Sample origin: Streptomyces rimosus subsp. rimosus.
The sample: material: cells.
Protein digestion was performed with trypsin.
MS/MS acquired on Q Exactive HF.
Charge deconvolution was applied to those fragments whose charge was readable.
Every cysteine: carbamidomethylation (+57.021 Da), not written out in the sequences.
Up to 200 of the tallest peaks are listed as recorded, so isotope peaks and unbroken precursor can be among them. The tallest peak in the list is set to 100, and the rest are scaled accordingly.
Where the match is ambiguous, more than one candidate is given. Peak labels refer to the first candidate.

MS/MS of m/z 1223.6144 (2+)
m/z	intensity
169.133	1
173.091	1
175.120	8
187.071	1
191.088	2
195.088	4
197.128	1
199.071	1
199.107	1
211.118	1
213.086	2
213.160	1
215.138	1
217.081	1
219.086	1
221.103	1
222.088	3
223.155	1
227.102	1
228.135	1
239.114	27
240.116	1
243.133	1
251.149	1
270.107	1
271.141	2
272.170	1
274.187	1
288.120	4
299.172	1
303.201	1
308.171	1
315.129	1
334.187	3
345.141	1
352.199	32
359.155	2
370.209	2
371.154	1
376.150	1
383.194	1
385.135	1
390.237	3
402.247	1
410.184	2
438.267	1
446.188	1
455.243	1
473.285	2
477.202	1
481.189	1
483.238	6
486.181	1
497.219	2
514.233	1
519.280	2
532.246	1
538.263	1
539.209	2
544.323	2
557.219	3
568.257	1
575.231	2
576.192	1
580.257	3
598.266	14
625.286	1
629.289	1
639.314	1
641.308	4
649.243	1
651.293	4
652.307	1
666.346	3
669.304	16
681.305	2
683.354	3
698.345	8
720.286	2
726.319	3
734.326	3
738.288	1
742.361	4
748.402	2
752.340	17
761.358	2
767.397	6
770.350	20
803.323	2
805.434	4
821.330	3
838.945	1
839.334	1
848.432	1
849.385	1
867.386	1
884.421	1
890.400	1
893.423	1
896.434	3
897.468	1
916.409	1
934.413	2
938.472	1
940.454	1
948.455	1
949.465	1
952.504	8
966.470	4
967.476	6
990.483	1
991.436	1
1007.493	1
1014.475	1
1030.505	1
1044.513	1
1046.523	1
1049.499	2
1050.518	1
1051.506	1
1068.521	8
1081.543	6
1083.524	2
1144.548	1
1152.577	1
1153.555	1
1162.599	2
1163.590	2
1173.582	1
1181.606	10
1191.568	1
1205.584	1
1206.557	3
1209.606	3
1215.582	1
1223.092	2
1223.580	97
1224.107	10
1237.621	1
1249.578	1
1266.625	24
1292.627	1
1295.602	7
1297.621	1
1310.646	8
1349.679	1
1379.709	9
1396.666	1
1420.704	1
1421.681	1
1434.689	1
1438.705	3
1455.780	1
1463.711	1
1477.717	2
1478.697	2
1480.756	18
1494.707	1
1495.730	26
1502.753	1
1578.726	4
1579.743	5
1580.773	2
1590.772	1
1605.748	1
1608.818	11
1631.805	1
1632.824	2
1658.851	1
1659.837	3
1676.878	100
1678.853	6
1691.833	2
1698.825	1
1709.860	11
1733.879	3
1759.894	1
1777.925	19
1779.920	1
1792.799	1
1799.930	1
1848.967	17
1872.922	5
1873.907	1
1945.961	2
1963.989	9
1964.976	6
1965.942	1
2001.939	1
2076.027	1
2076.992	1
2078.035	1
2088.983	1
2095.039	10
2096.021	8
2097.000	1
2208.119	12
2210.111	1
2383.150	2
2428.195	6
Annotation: 175.120: y1 | 274.187: y2 | 402.247: y3 | 473.285: y4 | 544.323: y5 | 805.434: y8 | 952.504: y9 | 1081.543: y10 | 1209.606: y11 | 1266.625: y12 | 1379.709: y13 | 1480.756: y14 | 1676.878: y16 | 838.945: y16(2+) | 1777.925: y17 | 1848.967: y18 | 1963.989: y19 | 2095.039: y20 | 2208.119: y21 | 239.114: b2 | 352.199: b3 | 483.238: b4 | 598.266: b5 | 669.304: b6 | 770.350: b7 | 966.470: b9 | 1237.621: b12 | 1698.825: b16 | 221.103: b2-18 | 334.187: b3-18 | 580.257: b5-18 | 651.293: b6-18 | 752.340: b7-18 | 948.455: b9-18 | 1162.599: b11-18 | 1014.475: b20-17(2+) | 211.118: a2 | 455.243: a4 | 641.308: a6 | 742.361: a7 | 938.472: a9 | 169.133: PV-28 internal | 173.091: AT internal | 187.071: DA internal | 197.128: PV internal | 199.107: TP internal | 215.138: TL internal | 223.155: HL-28 internal | 228.135: QV internal | 251.149: HL internal | 270.107: DAT-18 internal | 271.141: AAQ internal | 288.120: DAT internal | 299.172: LGQ internal | 315.129: GQE internal | 370.209: AAQV internal | 497.219: HLMD internal | 240.116: b2 M+1 | 949.465: b9-18 M+1 | 1964.976: y19 M+1
What it could be: {"THLMDATPVTLGQEFGGFAAQVR": "very high"}
Modifications: none; Molecular formula: C108H168N30O33S; Calculated mass: 2445.2111 Da; Source protein: Fumarate hydratase class II (fumC, A0ABY3YZL9); Protein positions: 184-206; Order not fixed by the main ion series: T1-H2, P8-V9, G17-F18